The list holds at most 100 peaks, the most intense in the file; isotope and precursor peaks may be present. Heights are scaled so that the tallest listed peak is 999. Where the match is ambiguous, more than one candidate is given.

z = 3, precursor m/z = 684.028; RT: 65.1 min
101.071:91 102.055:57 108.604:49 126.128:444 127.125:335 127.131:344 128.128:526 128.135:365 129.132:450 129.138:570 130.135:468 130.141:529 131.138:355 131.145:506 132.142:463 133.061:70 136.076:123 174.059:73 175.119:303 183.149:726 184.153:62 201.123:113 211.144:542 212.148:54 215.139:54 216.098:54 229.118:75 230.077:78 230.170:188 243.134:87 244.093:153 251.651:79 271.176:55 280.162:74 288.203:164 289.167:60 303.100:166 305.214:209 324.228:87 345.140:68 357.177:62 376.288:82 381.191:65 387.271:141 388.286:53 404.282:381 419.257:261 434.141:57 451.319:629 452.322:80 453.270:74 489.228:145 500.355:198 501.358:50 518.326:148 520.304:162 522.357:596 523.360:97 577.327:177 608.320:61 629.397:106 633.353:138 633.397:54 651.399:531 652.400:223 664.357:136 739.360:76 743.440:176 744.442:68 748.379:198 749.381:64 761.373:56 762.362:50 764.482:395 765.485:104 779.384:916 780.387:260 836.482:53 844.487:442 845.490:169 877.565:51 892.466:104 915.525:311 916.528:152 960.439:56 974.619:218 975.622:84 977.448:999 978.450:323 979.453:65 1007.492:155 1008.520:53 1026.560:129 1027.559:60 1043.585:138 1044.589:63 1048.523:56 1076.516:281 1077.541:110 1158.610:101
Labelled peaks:
175.119 → y1
288.203 → y2
387.271 → y3
500.355 → y4
629.397 → y5
743.440 → y6
844.487 → y7
915.525 → y8
1043.585 → y9
1158.610 → y10
419.257 → b1
520.304 → b2
577.327 → b3
664.357 → b4
779.384 → b5
892.466 → b6
1007.492 → b7
271.176 → y2-NH3
1026.560 → y9-NH3
761.373 → b5-H2O
762.362 → b5-NH3
345.140 → int. TNE
357.177 → int. LDQ
101.071 → immonium Q
102.055 → immonium E
305.214 → intact tag
126.128 → reporter ion
127.125 → reporter ion
127.131 → reporter ion
128.128 → reporter ion
128.135 → reporter ion
129.132 → reporter ion
129.138 → reporter ion
130.135 → reporter ion
130.141 → reporter ion
131.138 → reporter ion
131.145 → reporter ion
132.142 → reporter ion
501.358 → y4 isotope
744.442 → y6 isotope
780.387 → b5 isotope
845.490 → y7 isotope
916.528 → y8 isotope
1027.559 → y9-NH3 isotope
1044.589 → y9 isotope
Putative peptide: (+304.21)-NTGSDLDQATNELVIR
Match confidence: near certain, 99%
Formula: C79[13C]7H145N23[15N]2O32
Bond coverage: 15 of 15
Precursor neutral mass: 2049.062 Da
Likely co-fragmented peptide: (+304.21)-VNDDNDVPIIEAK(+304.21), charge 3, m/z 684.05; its peaks: y1 451.319, b2 518.326, y2 522.357, b3 633.353, y3 651.399, b4 748.379, y4 764.482, y5 877.565, y6 974.619, b6 977.448, b7 1076.516

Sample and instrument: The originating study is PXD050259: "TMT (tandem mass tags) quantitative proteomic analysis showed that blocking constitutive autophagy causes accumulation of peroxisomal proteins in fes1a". The specimen is from Arabidopsis thaliana. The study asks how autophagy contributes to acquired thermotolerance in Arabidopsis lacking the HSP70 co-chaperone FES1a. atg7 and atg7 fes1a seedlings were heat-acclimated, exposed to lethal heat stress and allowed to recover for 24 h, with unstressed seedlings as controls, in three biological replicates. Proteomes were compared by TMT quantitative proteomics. Recorded for this sample: material: seedlings; medium: MS solid medium. Enzymatic digestion was performed using trypsin. Spectra were recorded on Q Exactive HF using HCD fragmentation.